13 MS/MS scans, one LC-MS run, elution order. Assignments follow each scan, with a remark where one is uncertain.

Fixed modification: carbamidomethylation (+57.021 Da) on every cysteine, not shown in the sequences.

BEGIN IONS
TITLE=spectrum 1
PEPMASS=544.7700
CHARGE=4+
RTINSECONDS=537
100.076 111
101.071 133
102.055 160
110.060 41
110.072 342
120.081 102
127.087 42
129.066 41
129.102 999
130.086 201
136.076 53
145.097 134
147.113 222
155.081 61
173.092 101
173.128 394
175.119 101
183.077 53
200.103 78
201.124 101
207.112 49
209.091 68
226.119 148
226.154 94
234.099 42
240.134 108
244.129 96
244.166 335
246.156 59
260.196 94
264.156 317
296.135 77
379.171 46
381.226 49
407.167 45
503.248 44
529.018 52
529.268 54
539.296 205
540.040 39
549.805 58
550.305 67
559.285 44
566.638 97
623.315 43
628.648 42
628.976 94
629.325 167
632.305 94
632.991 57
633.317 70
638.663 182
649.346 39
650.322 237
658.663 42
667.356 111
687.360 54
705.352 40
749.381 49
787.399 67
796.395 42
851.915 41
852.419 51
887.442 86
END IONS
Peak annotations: 147.113 -> y_1, 244.166 -> y_2, 381.226 -> y_3, 539.296 -> y_5, 667.356 -> y_6, 796.395 -> y_7, 173.092 -> b_2, 503.248 -> b_5, 650.322 -> b_6, 749.381 -> b_7, 129.102 -> y_1-H2O, 130.086 -> y_1-NH3, 226.154 -> y_2-H2O, 649.346 -> y_6-H2O, 705.352 -> y_12-H2O^2, 155.081 -> b_2-H2O, 632.305 -> b_6-H2O, 145.097 -> a_2, 296.135 -> internal GTH, 101.071 -> Imm-Q, 102.055 -> Imm-E, 110.072 -> Imm-H, 120.081 -> Imm-F
Best candidate: ATDKSFVEKVM(ox)QEQGTHPK
Estimated confidence: 90%
Close rivals: none
Order not shown by the fragments: A1-T2, D3-S5, E8-Q12, G15-T16

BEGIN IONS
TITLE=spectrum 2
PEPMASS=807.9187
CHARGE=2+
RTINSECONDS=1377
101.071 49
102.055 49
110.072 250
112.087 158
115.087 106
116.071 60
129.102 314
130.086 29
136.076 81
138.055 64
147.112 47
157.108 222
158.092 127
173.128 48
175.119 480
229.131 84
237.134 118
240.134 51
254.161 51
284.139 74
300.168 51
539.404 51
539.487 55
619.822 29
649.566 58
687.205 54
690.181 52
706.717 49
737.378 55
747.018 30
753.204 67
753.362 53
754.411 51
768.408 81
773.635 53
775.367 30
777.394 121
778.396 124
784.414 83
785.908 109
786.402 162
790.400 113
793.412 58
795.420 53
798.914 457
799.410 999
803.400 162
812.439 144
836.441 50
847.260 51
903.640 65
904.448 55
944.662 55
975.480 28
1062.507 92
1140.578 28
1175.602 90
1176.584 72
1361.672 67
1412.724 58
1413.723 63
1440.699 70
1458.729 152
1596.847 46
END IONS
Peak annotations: 175.119 -> y_1, 803.400 -> y_9, 904.448 -> y_10, 975.480 -> y_11, 1062.507 -> y_12, 1175.602 -> y_13, 1361.672 -> y_14, 1458.729 -> y_15, 254.161 -> b_2, 812.439 -> b_7, 1140.578 -> b_11, 157.108 -> y_1-H2O, 158.092 -> y_1-NH3, 229.131 -> y_2-NH3, 300.168 -> y_3-NH3, 237.134 -> b_2-NH3, 795.420 -> b_7-NH3, 798.914 -> parent-H2O^2, 799.410 -> parent-NH3^2, 284.139 -> internal PW, 112.087 -> Imm-R-NH3
Best candidate: RPWLSATPSSGASAAR
Estimated confidence: 99%
Close rivals: none
Order not shown by the fragments: P8-G11, A12-A15

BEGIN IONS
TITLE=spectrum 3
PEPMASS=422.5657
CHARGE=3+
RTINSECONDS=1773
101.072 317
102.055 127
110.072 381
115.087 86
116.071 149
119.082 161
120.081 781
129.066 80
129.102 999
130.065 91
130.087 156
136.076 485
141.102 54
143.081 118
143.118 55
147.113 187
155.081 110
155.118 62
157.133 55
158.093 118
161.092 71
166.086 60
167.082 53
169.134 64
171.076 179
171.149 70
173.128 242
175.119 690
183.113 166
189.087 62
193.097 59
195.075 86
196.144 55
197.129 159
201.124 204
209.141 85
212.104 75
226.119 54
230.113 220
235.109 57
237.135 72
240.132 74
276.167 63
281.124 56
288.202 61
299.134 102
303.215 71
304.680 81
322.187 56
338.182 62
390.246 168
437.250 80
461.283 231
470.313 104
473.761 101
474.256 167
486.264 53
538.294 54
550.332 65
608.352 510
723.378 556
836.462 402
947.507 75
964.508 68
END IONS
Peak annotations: 175.119 -> y_1, 303.215 -> y_2, 390.246 -> y_3, 461.283 -> y_4, 608.352 -> y_5, 304.680 -> y_5^2, 723.378 -> y_6, 836.462 -> y_7, 201.124 -> b_2, 158.093 -> y_1-NH3, 473.761 -> y_8-H2O^2, 474.256 -> y_8-NH3^2, 183.113 -> b_2-H2O, 173.128 -> a_2, 161.092 -> internal ST-CO, 171.076 -> internal ST-H2O, 189.087 -> internal ST, 212.104 -> internal TQ-H2O, 230.113 -> internal TQ, 101.072 -> Imm-Q, 120.081 -> Imm-F
Best candidate: ISTQLDFASKR
Estimated confidence: 99%
Close rivals: none
Order not shown by the fragments: I1-S2, T3-Q4

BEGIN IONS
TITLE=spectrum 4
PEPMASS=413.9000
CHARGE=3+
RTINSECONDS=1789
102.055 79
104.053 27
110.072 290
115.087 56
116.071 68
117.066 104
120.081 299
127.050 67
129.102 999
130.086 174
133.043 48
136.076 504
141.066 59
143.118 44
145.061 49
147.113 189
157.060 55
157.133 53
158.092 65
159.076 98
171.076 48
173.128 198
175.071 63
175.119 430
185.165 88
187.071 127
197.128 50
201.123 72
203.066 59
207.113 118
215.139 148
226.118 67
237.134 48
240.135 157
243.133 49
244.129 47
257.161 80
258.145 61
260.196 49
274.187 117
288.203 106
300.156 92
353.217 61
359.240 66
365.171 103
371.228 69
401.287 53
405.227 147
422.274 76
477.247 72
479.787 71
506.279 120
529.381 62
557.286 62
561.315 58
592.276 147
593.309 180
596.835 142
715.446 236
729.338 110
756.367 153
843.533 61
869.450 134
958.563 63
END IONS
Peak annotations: 175.119 -> y_1, 274.187 -> y_2, 405.227 -> y_3, 506.279 -> y_4, 593.309 -> y_5, 756.367 -> y_6, 869.450 -> y_7, 243.133 -> b_2, 371.228 -> b_3, 158.092 -> y_1-NH3, 257.161 -> y_2-NH3, 353.217 -> b_3-H2O, 215.139 -> a_2, 102.055 -> Imm-E, 104.053 -> Imm-M, 136.076 -> Imm-Y
Best candidate: LEKLYSTMVR
Estimated confidence: 90%
Close rivals: none
Order not shown by the fragments: L1-E2
Likely interfering peptide: GSDSIAYDKGEKLLR (4+), giving 145.061 -> b_2, 288.203 -> y_2, 401.287 -> y_3, 529.381 -> y_4, 715.446 -> y_6, 958.563 -> y_8

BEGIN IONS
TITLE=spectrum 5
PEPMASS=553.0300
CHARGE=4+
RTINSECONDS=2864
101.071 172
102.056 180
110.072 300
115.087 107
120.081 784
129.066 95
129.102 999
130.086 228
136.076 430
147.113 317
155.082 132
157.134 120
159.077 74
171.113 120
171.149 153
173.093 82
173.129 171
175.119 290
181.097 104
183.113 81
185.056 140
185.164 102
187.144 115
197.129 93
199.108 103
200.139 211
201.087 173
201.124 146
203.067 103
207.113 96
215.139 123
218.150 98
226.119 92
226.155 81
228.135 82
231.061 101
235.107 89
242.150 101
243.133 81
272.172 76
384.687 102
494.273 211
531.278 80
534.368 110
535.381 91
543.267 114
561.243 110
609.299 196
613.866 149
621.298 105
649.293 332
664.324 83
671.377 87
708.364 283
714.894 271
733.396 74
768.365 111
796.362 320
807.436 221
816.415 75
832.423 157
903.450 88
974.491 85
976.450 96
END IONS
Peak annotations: 147.113 -> y_1, 218.150 -> y_2, 832.423 -> y_8, 903.450 -> y_9, 974.491 -> y_10, 235.107 -> b_2, 649.293 -> b_5, 796.362 -> b_6, 129.102 -> y_1-H2O, 130.086 -> y_1-NH3, 200.139 -> y_2-H2O, 201.124 -> y_2-NH3, 543.267 -> y_11-NH3^2, 976.450 -> b_8-H2O, 609.299 -> b_10-H2O^2, 207.113 -> a_2, 621.298 -> a_5, 768.365 -> a_6, 101.071 -> Imm-Q, 102.056 -> Imm-E, 120.081 -> Imm-F
Best candidate: FSREEFPTLQAAGDQDKAAK
Estimated confidence: 90%
Close rivals: none
Order not shown by the fragments: F1-S2, R3-E5, P7-Q10, G13-A18

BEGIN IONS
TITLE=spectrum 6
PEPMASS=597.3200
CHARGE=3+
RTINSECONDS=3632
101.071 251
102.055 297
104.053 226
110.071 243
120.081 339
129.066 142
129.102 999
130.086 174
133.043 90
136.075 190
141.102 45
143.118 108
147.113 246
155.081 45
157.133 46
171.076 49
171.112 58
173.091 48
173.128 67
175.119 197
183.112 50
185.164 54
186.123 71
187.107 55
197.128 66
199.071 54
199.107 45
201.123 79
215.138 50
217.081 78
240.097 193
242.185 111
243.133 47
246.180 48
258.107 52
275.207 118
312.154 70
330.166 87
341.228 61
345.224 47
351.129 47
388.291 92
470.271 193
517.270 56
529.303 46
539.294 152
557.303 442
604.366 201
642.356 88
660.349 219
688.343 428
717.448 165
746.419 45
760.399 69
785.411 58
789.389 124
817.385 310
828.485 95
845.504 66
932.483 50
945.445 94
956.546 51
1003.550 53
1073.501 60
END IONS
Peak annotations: 147.113 -> y_1, 275.207 -> y_2, 388.291 -> y_3, 604.366 -> y_5, 717.448 -> y_6, 845.504 -> y_7, 341.228 -> b_3, 470.271 -> b_4, 557.303 -> b_5, 688.343 -> b_6, 817.385 -> b_7, 945.445 -> b_8, 1073.501 -> b_9, 129.102 -> y_1-H2O, 130.086 -> y_1-NH3, 828.485 -> y_7-NH3, 956.546 -> y_8-NH3, 539.294 -> b_5-H2O, 660.349 -> a_6, 789.389 -> a_7, 312.154 -> internal IES-H2O, 330.166 -> internal IES, 101.071 -> Imm-Q, 102.055 -> Imm-E, 104.053 -> Imm-M
Best candidate: RAIESMEQQLSELKK
Estimated confidence: 99%
Close rivals: none
Order not shown by the fragments: R1-I3, S11-E12

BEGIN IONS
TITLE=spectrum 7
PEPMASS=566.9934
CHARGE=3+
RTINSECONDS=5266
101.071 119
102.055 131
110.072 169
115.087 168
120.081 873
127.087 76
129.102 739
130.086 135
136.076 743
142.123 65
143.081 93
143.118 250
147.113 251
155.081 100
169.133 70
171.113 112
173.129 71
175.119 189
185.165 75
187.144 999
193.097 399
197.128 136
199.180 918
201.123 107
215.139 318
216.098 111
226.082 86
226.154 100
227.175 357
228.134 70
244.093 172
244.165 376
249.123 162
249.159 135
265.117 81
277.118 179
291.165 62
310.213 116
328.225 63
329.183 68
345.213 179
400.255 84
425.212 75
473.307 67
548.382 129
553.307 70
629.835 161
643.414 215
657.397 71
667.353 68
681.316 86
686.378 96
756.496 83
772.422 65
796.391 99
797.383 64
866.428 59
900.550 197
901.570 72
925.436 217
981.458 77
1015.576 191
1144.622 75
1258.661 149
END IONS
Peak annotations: 147.113 -> y_1, 244.165 -> y_2, 345.213 -> y_3, 473.307 -> y_4, 643.414 -> y_6, 756.496 -> y_7, 900.550 -> y_9, 1015.576 -> y_10, 1144.622 -> y_11, 1258.661 -> y_12, 629.835 -> y_12^2, 686.378 -> y_13^2, 227.175 -> b_2, 328.225 -> b_3, 129.102 -> y_1-H2O, 130.086 -> y_1-NH3, 226.154 -> y_2-H2O, 310.213 -> b_3-H2O, 199.180 -> a_2, 329.183 -> internal TIN, 400.255 -> internal GLKT, 102.055 -> Imm-E
Best candidate: ILTINEDGSLGLKTPK
Estimated confidence: 99%
Close rivals: none
Order not shown by the fragments: G8-S9, G11-L12

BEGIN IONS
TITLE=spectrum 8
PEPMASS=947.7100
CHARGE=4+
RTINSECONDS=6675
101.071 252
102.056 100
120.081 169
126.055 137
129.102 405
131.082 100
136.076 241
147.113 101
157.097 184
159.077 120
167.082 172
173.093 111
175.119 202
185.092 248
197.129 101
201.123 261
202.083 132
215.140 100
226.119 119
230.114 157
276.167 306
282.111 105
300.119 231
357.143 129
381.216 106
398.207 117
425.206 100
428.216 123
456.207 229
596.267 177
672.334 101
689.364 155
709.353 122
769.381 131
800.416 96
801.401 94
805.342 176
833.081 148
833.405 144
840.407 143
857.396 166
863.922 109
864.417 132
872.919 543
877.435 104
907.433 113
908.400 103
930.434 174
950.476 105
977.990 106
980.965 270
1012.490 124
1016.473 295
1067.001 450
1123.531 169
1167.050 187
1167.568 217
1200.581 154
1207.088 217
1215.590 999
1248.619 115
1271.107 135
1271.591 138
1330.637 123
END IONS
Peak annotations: 175.119 -> y_1, 276.167 -> y_2, 872.919 -> y_13^2, 930.434 -> y_14^2, 980.965 -> y_15^2, 1016.473 -> y_16^2, 1067.001 -> y_17^2, 1123.531 -> y_18^2, 1167.050 -> y_19^2, 1215.590 -> y_20^2, 159.077 -> b_2, 863.922 -> y_13-H2O^2, 864.417 -> y_13-NH3^2, 1207.088 -> y_20-NH3^2, 1271.107 -> y_21-NH3^2, 596.267 -> b_7-H2O, 131.082 -> a_2, 129.102 -> internal GV-CO, 157.097 -> internal GV, 167.082 -> internal PS-H2O, 173.093 -> internal TA, 185.092 -> internal PS, 197.129 -> internal LT-H2O, 201.123 -> internal SL, 202.083 -> internal SN, 215.140 -> internal LT, 226.119 -> internal QP, 230.114 -> internal TQ, 282.111 -> internal PSD-H2O, 300.119 -> internal PSD, 357.143 -> internal PSDG, 456.207 -> internal PSDGV, 101.071 -> Imm-Q, 102.056 -> Imm-E, 136.076 -> Imm-Y
Best candidate: GTPSDGVSLSNLTQPSLTATDQQQQEEHYRIETR as its M+1 isotope
Estimated confidence: 80%
Close rivals: GTPSDGVSLSNLTQ(deam)PSLTATDQQQQEEHYRIETR, 5%
The 1 Da shift has two readings: isotope or deamidation.

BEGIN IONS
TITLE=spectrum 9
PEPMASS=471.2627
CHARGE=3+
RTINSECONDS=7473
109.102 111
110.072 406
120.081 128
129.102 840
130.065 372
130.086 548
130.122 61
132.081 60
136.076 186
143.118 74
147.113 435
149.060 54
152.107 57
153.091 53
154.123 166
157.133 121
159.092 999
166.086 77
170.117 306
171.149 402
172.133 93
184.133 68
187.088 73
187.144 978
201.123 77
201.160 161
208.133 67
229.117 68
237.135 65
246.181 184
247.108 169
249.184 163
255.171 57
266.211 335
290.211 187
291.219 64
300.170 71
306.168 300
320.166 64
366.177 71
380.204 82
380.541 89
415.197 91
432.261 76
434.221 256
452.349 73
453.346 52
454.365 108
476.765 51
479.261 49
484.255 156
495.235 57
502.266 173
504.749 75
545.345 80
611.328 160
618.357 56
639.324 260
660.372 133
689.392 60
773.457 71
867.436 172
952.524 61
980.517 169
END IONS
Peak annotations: 147.113 -> y_1, 246.181 -> y_2, 432.261 -> y_3, 545.345 -> y_4, 660.372 -> y_5, 773.457 -> y_6, 502.266 -> b_4, 639.324 -> b_5, 320.166 -> b_5^2, 867.436 -> b_7, 434.221 -> b_7^2, 980.517 -> b_8, 129.102 -> y_1-H2O, 130.086 -> y_1-NH3, 484.255 -> b_4-H2O, 247.108 -> a_2, 611.328 -> a_5, 952.524 -> a_8, 366.177 -> internal HLD, 415.197 -> internal DLW, 479.261 -> internal HLDL, 110.072 -> Imm-H, 136.076 -> Imm-Y, 159.092 -> Imm-W
Best candidate: (pyro)-QYKVHLDLWVK
Estimated confidence: 99%
Close rivals: none
Order not shown by the fragments: Q1-V4

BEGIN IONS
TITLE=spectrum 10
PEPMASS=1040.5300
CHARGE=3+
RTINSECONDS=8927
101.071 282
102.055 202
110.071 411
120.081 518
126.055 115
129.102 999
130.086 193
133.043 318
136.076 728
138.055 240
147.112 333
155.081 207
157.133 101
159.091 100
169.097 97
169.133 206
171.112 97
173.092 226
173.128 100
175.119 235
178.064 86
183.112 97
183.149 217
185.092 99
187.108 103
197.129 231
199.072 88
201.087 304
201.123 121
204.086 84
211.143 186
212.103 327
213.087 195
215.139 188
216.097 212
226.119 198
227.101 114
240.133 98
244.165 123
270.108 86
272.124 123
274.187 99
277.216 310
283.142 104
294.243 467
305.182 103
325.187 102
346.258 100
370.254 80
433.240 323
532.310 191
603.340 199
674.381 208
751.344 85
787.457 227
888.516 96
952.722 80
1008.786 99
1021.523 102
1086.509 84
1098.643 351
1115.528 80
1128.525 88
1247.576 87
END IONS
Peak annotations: 147.112 -> y_1, 305.182 -> y_3, 433.240 -> y_5, 532.310 -> y_6, 603.340 -> y_7, 674.381 -> y_8, 787.457 -> y_9, 888.516 -> y_10, 1098.643 -> y_12, 201.087 -> b_2, 272.124 -> b_3, 1021.523 -> b_10, 129.102 -> y_1-H2O, 130.086 -> y_1-NH3, 173.092 -> a_2, 101.071 -> Imm-Q, 102.055 -> Imm-E, 110.071 -> Imm-H, 120.081 -> Imm-F, 136.076 -> Imm-Y
Best candidate: AEASQLGHKVSQM(ox)AQYFEPLTLAAVGAASK
Estimated confidence: 90%
Close rivals: none
Order not shown by the fragments: A1-E2, S4-V10, S11-E18, P19-L20, G26-A27, A28-S29

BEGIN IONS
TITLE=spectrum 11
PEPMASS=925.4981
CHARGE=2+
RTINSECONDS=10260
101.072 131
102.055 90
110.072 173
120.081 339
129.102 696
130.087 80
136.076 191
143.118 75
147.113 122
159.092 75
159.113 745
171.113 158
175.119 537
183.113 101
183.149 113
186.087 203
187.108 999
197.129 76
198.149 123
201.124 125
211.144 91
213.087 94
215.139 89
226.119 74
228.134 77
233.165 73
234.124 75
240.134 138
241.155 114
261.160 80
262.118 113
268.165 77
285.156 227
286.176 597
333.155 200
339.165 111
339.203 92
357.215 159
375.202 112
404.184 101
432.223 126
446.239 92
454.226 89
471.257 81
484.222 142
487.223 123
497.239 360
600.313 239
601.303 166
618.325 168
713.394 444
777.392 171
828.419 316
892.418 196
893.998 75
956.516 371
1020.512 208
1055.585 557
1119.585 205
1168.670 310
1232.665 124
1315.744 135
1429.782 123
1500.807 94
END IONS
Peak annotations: 175.119 -> y_1, 777.392 -> y_6, 892.418 -> y_7, 1020.512 -> y_8, 1119.585 -> y_9, 1232.665 -> y_10, 187.108 -> b_2, 286.176 -> b_3, 357.215 -> b_4, 471.257 -> b_5, 618.325 -> b_6, 487.223 -> y_4-CH4SO, 828.419 -> y_7-CH4SO, 956.516 -> y_8-CH4SO, 1315.744 -> y_11-CH4SO, 1500.807 -> y_13-CH4SO, 268.165 -> b_3-H2O, 339.203 -> b_4-H2O, 454.226 -> b_5-NH3, 600.313 -> b_6-H2O, 601.303 -> b_6-NH3, 713.394 -> b_7-H2O, 1055.585 -> b_10-H2O, 1168.670 -> b_11-H2O, 1429.782 -> b_13-NH3, 159.113 -> a_2, 143.118 -> internal VA-CO, 171.113 -> internal VA, 186.087 -> internal AN, 233.165 -> internal FI-CO, 234.124 -> internal NF-CO, 261.160 -> internal FI, 262.118 -> internal NF, 285.156 -> internal VAN, 333.155 -> internal ANF, 375.202 -> internal NFI, 432.223 -> internal VANF, 446.239 -> internal ANFI, 120.081 -> Imm-F
Best candidate: SVVANFIVKDLLM(ox)NDR
Estimated confidence: 99%
Close rivals: none
Order not shown by the fragments: S1-V2, L11-D15

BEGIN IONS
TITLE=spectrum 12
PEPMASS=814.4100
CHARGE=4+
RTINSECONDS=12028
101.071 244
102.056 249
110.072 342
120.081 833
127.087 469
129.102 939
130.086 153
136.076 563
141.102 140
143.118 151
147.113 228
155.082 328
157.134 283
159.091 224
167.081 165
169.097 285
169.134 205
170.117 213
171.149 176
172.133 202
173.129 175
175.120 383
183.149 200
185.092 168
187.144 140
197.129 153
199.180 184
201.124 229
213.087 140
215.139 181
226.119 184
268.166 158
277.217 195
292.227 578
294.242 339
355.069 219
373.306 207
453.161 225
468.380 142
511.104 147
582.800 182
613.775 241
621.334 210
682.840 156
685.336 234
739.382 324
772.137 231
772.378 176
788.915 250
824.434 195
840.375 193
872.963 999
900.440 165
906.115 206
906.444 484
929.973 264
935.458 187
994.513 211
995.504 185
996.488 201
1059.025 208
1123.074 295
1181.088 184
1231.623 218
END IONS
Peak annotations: 175.120 -> y_1, 582.800 -> y_9^2, 682.840 -> y_11^2, 739.382 -> y_12^2, 788.915 -> y_13^2, 824.434 -> y_14^2, 872.963 -> y_15^2, 1059.025 -> y_18^2, 1123.074 -> y_19^2, 906.115 -> y_24^3, 996.488 -> y_27^3, 268.166 -> b_3, 143.118 -> a_2, 102.056 -> Imm-E, 120.081 -> Imm-F, 906.444 -> y_24^3 isotope
Best candidate: IGPPSSPSATDKEENPAVLAENCFRELLGR
Estimated confidence: 90%
Close rivals: none
Order not shown by the fragments: I1-P3, P4-S6, P7-D11, E13-N15, A20-E21, N22-G29

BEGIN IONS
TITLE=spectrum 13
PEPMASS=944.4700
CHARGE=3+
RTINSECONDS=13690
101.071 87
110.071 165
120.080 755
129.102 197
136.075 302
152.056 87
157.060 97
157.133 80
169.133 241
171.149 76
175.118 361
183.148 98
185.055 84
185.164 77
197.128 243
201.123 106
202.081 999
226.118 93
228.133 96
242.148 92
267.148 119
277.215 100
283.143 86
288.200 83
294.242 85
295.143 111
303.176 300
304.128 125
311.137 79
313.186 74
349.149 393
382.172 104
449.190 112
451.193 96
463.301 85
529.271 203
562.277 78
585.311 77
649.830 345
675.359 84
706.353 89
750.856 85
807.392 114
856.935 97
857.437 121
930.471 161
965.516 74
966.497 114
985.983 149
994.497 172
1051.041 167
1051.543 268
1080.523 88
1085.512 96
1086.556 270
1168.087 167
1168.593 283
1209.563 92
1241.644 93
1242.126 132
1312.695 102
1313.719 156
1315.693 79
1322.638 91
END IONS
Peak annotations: 175.118 -> y_1, 303.176 -> y_2, 529.271 -> y_4, 585.311 -> y_9^2, 649.830 -> y_10^2, 750.856 -> y_12^2, 856.935 -> y_14^2, 930.471 -> y_15^2, 994.497 -> y_16^2, 1051.041 -> y_17^2, 1086.556 -> y_18^2, 1168.087 -> y_19^2, 202.081 -> b_2, 349.149 -> b_3, 985.983 -> y_16-NH3^2, 185.055 -> b_2-NH3, 201.123 -> internal LS, 242.148 -> internal IQ, 267.148 -> internal FF-CO, 283.143 -> internal FY-CO, 295.143 -> internal FF, 311.137 -> internal FY, 313.186 -> internal AIQ, 382.172 -> internal FYA, 101.071 -> Imm-Q, 110.071 -> Imm-H, 120.080 -> Imm-F, 136.075 -> Imm-Y, 857.437 -> y_14^2 isotope, 1051.543 -> y_17^2 isotope, 1168.593 -> y_19^2 isotope
Best candidate: SNFFYAIQFVLSDEFSHLRPEQR as its M+1 isotope
Estimated confidence: 90%
Close rivals: none
Order not shown by the fragments: S1-N2, V10-L11, S12-D13, F15-R19, P20-E21

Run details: The analysed material came from Homo sapiens. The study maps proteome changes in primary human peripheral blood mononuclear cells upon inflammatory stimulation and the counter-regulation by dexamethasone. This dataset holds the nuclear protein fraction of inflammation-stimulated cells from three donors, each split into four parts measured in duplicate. Sample conditions: material: peripheral blood mononuclear cells; treatment: inflammatory stimulation; extract: nuclear proteins; method: Q Exactive LC-MS/MS. Protease for the digest: trypsin. Which fragmentation method? HCD.